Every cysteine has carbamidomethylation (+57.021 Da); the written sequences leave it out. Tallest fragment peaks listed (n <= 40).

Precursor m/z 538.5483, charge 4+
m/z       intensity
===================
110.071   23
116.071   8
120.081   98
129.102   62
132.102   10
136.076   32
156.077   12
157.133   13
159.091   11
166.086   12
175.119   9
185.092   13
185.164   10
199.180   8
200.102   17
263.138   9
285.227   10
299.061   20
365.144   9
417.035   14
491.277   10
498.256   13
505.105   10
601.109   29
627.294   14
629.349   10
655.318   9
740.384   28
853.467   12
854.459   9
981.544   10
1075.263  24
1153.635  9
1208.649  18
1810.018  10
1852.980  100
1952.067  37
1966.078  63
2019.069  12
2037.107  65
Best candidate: AQAAFQKVVAGVAAALAHKYH - good
Explained intensity: 31%
Bonds covered: 6 of 20
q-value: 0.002
Organism: Mus musculus
Measured neutral mass: 2150.164 Da
Fragment assignments:
120.081	imm(F)
1952.067	y19
136.076	imm(Y)
110.071	imm(H)
1208.649	y12
200.102	b2
156.077	y1
1810.018	y17
981.544	y9
1153.635	b12-NH3
655.318	y5

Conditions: Biological source: Mus musculus. The experiment did not involve protease digestion of the sample. Measurements were performed with Q Exactive as the instrument.